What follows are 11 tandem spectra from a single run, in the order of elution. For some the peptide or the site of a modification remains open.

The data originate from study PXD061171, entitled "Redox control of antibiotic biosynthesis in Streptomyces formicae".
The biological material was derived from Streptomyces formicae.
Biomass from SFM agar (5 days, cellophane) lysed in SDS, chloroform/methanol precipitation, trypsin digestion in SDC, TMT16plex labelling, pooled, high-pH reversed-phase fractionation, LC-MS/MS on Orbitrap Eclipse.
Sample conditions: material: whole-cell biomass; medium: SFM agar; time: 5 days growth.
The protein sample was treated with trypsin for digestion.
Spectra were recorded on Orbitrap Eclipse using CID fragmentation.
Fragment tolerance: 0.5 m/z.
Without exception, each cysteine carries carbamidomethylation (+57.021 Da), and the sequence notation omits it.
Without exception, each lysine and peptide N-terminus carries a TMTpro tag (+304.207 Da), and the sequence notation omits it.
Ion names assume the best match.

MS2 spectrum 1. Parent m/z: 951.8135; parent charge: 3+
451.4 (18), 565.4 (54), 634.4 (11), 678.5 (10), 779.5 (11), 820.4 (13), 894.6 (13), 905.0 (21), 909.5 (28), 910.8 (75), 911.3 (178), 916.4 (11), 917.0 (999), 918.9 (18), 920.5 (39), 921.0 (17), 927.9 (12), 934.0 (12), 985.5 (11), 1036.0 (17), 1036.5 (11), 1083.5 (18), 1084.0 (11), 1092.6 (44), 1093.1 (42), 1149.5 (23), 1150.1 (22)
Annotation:
m/z 565.4: y2 +NK
m/z 920.5: y14++
m/z 1092.6: y7-NH3
m/z 911.3: y14-H2O++
Proposed peptides:
1) GVGSMDYPAEFQGTSQDTLNK	90%

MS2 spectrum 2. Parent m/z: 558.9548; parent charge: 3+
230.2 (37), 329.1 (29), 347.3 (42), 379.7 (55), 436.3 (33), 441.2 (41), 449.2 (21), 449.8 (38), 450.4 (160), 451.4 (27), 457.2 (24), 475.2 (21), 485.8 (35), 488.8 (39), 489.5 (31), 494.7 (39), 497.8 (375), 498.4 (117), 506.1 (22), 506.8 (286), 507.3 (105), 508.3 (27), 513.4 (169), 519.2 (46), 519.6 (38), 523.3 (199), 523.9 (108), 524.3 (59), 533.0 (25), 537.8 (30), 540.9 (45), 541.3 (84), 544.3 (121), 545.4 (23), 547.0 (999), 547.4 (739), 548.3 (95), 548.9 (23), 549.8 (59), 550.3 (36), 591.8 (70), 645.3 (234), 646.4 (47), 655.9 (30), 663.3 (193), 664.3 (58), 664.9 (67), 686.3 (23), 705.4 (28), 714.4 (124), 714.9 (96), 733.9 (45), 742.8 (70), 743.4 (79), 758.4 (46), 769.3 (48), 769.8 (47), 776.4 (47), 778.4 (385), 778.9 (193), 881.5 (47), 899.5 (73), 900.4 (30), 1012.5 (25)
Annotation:
m/z 347.3: y4
m/z 475.2: y5 +Q
m/z 663.3: y7 +TS
m/z 776.4: y8 +I
m/z 899.5: b6
m/z 450.4: b6++
m/z 1012.5: b7 +I
m/z 506.8: b7++
m/z 714.4: b11++
m/z 778.4: b13++ +GA
m/z 230.2: y3-H2O
m/z 329.1: y4-H2O
m/z 457.2: y5-H2O
m/z 544.3: y6-H2O
m/z 645.3: y7-H2O
m/z 881.5: b6-H2O
m/z 497.8: b7-H2O++
m/z 545.4: y6-H2O iso1
m/z 646.4: y7-H2O iso1
m/z 664.3: y7 iso1
m/z 900.4: b6 iso1
Proposed peptides:
1) FSSDGTITSQVGAT	90%

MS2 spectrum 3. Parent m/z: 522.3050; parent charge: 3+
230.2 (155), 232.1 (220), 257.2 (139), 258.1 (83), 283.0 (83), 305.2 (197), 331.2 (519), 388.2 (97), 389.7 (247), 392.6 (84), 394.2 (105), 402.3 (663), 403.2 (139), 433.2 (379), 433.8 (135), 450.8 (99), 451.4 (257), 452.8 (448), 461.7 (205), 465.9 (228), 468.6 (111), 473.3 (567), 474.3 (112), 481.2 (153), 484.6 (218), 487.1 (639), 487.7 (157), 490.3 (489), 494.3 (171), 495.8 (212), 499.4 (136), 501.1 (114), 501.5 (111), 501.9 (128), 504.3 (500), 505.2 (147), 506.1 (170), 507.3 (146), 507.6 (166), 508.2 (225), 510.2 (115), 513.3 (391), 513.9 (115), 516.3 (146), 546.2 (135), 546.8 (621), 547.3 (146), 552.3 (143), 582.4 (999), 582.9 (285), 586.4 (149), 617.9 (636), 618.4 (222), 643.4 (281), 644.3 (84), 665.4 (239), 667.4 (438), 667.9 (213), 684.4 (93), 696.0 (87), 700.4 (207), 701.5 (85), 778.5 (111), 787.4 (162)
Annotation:
m/z 232.1: y2 +GR
m/z 331.2: y3 +V
m/z 402.3: y4 +A
m/z 473.3: y5 +A
m/z 586.4: y6 +L
m/z 643.4: y7 +G
m/z 700.4: y8 +G
m/z 787.4: y9 +S
m/z 394.2: y9++
m/z 450.8: y10++ +L
m/z 665.4: b4
m/z 778.5: b5 +L
m/z 490.3: b8++ +SGG
m/z 546.8: b9++ +L
m/z 582.4: b10++ +A
m/z 617.9: b11++ +A
m/z 667.4: b12++ +V
m/z 696.0: b13++ +G
m/z 452.8: b7-H2O++
m/z 403.2: y4 iso1
m/z 474.3: y5 iso1
m/z 644.3: y7 iso1
m/z 701.5: y8 iso1
Proposed peptides:
1) SSSVLSGGLAAVGR	99%

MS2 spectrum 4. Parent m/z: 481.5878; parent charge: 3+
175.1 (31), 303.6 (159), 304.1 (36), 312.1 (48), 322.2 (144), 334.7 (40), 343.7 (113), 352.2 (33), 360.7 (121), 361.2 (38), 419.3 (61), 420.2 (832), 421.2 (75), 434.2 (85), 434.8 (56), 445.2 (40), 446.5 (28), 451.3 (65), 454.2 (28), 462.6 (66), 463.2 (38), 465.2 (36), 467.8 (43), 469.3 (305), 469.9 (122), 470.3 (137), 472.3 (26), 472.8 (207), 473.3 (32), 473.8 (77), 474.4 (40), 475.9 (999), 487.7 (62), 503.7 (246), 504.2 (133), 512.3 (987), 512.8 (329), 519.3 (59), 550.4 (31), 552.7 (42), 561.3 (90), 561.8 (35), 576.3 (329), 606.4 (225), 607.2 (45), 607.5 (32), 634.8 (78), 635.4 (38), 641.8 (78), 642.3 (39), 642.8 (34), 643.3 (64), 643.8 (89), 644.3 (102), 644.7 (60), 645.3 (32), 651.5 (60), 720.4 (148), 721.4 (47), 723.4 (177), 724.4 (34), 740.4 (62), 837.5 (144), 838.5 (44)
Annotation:
m/z 175.1: y1 +R
m/z 322.2: y2 +F
m/z 469.3: y3 +F
m/z 606.4: y4 +H
m/z 303.6: y4++
m/z 720.4: y5 +N
m/z 360.7: y5++
m/z 434.2: y6++ +F
m/z 512.3: y8++ +VG
m/z 420.2: b1 +D
m/z 519.3: b2 +V
m/z 576.3: b3 +G
m/z 723.4: b4 +F
m/z 837.5: b5 +N
m/z 561.3: b7++ +HF
m/z 634.8: b8++ +F
m/z 451.3: y3-H2O
m/z 475.9: p-H2O+++
m/z 421.2: b1 iso1
m/z 607.2: y4 iso1
m/z 721.4: y5 iso1
m/z 724.4: b4 iso1
m/z 838.5: b5 iso1
Proposed peptides:
1) DVGFNHFFR	99%

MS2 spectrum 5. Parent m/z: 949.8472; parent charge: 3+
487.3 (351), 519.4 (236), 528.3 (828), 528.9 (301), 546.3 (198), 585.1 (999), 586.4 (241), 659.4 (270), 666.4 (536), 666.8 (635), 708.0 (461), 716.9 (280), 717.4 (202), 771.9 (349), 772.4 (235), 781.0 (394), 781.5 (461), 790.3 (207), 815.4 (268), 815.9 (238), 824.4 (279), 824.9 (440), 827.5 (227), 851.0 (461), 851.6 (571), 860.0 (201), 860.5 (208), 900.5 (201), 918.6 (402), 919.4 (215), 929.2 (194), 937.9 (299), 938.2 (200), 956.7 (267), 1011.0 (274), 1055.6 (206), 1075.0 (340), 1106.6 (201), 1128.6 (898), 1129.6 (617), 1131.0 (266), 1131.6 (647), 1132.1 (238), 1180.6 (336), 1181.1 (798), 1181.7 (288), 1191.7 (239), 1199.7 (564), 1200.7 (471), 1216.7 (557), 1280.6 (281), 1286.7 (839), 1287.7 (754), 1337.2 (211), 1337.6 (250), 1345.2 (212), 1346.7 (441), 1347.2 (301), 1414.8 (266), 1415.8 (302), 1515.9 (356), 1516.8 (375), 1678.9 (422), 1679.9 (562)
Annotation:
m/z 487.3: y4
m/z 586.4: y5 +V
m/z 827.5: y7 +QL
m/z 1128.6: y10 +GDE
m/z 1199.7: y11 +A
m/z 1286.7: y12 +S
m/z 1415.8: y13 +Q(+0.98)
m/z 1516.8: y14 +T
m/z 1679.9: y15 +Y
m/z 546.3: b3 +GLA
m/z 659.4: b4 +I
m/z 918.6: b7 +TGT
m/z 1055.6: b8 +H
m/z 585.1: b9++ +L
m/z 666.4: b10++ +Y
m/z 716.9: b11++ +T
m/z 781.5: b12++ +Q(+0.98)
m/z 824.9: b13++ +S
m/z 860.5: b14++ +A
m/z 1011.0: b17++ +GDE
m/z 1075.0: b18++ +Q
m/z 1131.6: b19++ +L
m/z 1181.1: b20++ +V
m/z 1216.7: b21++ +A
m/z 1280.6: b22++ +Q
m/z 1337.6: b23++ +L
m/z 900.5: b7-H2O
m/z 1414.8: b11-H2O
m/z 772.4: b12-H2O++
m/z 815.9: b13-H2O++
m/z 528.3: b8++ or b3-H2O
m/z 956.7: y8 or y17-H2O++
m/z 919.4: b7 iso1
m/z 1129.6: y10 iso1
m/z 1200.7: y11 iso1
m/z 1287.7: y12 iso1
Proposed peptides:
1) GLAITGTHLYTQ(+0.98)SAGDEQLVAQLR	90%

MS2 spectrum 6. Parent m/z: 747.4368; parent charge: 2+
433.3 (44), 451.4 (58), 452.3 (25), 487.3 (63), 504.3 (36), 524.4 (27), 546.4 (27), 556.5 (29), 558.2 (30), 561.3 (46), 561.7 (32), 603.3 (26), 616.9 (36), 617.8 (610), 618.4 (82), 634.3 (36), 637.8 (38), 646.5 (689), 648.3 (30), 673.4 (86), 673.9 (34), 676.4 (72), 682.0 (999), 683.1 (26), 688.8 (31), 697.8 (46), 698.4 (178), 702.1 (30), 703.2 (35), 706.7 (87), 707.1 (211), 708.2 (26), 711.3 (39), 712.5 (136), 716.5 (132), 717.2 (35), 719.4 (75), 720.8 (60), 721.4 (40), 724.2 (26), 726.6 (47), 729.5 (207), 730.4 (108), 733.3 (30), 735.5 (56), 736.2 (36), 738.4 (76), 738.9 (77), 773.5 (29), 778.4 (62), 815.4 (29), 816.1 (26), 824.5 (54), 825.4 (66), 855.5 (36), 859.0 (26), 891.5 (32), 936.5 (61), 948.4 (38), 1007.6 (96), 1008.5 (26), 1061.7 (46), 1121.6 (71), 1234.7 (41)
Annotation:
m/z 487.3: y5
m/z 558.2: y6 +A
m/z 721.4: y7 +Y
m/z 778.4: y8 +G
m/z 891.5: y9 +I
m/z 948.4: y10 +G
m/z 1061.7: y11 +L
m/z 433.3: b1 +Q
m/z 546.4: b2 +L
m/z 603.3: b3 +G
m/z 716.5: b4 +I
m/z 773.5: b5 +G
m/z 936.5: b6 +Y
m/z 1007.6: b7 +A
m/z 1121.6: b8 +N
m/z 1234.7: b9 +L
m/z 698.4: b4-H2O
m/z 1008.5: b7 iso1
Proposed peptides:
1) QLGIGYANLGAL	99%

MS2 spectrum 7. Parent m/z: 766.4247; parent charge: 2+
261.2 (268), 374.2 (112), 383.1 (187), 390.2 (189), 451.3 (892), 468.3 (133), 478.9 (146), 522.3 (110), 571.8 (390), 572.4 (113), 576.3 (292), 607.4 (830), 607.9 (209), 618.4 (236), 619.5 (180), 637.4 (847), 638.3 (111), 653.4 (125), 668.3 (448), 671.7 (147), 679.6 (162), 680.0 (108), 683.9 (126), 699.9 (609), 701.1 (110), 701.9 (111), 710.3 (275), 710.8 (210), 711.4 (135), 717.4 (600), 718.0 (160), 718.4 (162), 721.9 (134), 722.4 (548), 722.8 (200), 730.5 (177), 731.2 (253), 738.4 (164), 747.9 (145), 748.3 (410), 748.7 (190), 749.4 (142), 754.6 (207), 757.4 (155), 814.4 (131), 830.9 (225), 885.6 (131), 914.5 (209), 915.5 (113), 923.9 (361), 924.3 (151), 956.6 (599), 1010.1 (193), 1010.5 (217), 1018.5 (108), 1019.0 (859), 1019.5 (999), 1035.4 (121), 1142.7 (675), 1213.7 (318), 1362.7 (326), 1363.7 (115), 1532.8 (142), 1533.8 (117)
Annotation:
m/z 390.2: y4
m/z 576.3: y5 +W
m/z 914.5: y9
m/z 618.4: b3 +LSL
m/z 814.4: b5 +PV
m/z 885.6: b6 +A
m/z 956.6: b7 +A
m/z 1142.7: b8 +W
m/z 1213.7: b9 +A
m/z 1010.5: y10-NH3
m/z 757.4: p-H2O++
m/z 915.5: y9 iso1
Proposed peptides:
1) LSLPVAAWAQGD	99%

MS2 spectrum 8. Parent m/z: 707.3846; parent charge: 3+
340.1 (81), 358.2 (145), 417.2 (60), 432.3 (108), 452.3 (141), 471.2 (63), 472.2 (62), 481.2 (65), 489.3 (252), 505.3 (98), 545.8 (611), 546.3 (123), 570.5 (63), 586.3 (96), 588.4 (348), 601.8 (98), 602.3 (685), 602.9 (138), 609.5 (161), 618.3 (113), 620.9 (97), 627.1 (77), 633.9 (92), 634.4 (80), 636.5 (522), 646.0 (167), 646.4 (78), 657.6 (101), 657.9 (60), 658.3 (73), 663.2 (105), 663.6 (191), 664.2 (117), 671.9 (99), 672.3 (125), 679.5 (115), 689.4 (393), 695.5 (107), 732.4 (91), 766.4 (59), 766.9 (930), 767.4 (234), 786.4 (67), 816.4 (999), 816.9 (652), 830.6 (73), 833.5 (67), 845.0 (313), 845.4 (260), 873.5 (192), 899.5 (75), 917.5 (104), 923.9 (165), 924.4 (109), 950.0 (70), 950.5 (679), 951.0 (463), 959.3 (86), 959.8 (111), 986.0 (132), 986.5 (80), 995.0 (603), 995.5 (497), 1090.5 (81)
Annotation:
m/z 432.3: y5
m/z 489.3: y6 +G
m/z 588.4: y7 +V
m/z 830.6: y9 +EI
m/z 917.5: y10 +S
m/z 732.4: b4
m/z 833.5: b5 +T
m/z 1090.5: b7 +QE
m/z 646.0: b9++ +IS
m/z 766.9: b11++ +EI
m/z 816.4: b12++ +V
m/z 845.0: b13++ +G
m/z 873.5: b14++ +G
m/z 923.9: b15++ +T
m/z 959.8: b16++ +A
m/z 995.0: b17++ +A
m/z 471.2: y6-H2O
m/z 899.5: y10-H2O
m/z 950.5: b16-H2O++
m/z 986.0: b17-H2O++
m/z 602.3: b3-NH3 or b8++
Proposed peptides:
1) QADITQEISEIVGGTAAL	90%

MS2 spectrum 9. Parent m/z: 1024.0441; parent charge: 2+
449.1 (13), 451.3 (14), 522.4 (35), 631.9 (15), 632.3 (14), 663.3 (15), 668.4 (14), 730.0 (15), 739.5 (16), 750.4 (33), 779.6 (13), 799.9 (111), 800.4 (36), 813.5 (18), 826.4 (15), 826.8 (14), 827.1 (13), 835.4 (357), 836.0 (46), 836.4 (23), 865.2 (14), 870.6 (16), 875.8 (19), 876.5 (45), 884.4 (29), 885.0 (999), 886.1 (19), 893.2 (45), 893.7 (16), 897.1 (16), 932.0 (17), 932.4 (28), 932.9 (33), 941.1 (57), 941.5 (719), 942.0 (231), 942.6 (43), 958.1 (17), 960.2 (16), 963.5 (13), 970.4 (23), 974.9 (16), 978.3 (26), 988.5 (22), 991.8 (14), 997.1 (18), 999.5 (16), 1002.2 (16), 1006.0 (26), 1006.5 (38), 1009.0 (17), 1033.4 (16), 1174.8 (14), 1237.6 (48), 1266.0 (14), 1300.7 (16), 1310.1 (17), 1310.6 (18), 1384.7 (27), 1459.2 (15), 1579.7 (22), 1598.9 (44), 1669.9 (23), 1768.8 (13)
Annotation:
m/z 1579.7: y16
m/z 1237.6: b10
m/z 1384.7: b11 +F
m/z 1598.9: b13 +DV
m/z 799.9: b13++
m/z 1669.9: b14 +A
m/z 835.4: b5-H2O
Proposed peptides:
1) YSLANGGGNVFDVAVIF	90%

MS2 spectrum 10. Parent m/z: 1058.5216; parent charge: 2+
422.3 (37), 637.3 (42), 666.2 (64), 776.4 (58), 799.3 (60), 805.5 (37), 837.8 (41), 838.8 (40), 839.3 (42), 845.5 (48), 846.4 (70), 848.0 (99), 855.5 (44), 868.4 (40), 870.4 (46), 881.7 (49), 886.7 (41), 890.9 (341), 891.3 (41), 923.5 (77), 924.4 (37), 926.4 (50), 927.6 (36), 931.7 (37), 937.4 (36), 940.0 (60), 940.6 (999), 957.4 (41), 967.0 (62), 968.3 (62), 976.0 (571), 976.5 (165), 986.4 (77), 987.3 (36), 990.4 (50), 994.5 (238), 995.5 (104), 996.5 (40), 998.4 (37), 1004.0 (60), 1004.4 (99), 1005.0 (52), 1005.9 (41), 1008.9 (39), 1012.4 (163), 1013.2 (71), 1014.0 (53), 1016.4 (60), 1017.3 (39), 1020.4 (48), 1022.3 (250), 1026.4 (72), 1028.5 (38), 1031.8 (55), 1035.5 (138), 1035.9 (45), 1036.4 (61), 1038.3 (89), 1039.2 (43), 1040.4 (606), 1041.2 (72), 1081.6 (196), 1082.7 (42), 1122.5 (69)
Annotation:
m/z 637.3: y6
m/z 1035.5: y9 +PWD
m/z 1122.5: y10 +S
m/z 776.4: b4
m/z 923.5: b5 +F
m/z 994.5: b6 +A
m/z 1081.6: b7 +S
m/z 976.5: b6-H2O
m/z 924.4: b5 iso1
m/z 995.5: b6 iso1
m/z 1082.7: b7 iso1
Proposed peptides:
1) GIDWFASPWDTEAVAF	90%

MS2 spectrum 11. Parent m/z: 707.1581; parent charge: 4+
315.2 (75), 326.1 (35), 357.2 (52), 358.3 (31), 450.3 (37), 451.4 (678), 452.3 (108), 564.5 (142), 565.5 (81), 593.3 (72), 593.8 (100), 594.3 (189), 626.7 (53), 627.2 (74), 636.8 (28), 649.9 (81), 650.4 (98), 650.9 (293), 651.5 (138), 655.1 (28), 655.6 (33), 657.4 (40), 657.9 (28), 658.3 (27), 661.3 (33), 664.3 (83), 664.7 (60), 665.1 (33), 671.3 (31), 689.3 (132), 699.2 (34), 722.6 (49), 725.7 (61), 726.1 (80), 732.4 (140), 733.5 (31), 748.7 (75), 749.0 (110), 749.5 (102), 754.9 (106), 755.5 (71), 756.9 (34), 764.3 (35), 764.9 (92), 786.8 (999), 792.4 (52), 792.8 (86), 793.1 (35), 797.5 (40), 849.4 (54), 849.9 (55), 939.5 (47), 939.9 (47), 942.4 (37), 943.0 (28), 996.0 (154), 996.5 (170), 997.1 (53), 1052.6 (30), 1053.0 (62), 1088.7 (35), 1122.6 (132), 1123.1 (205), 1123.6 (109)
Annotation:
m/z 451.4: y1 +K
m/z 564.5: y2 +I
m/z 651.5: y3 +S
m/z 722.6: y4 +A
m/z 764.9: y11++
m/z 849.4: y13++ +GI
m/z 661.3: b4
m/z 732.4: b5 +A
m/z 649.9: b11++
m/z 939.5: b16++
m/z 996.0: b17++ +I
m/z 1052.6: b18++ +I
m/z 1122.6: b20-H2O++
m/z 452.3: y1 iso1
m/z 733.5: b5 iso1
Proposed peptides:
1) LGADAPLDAGILTVEDIIASIK, carrying a sodium ion in place of a proton (+21.982 Da) at an undetermined site	40%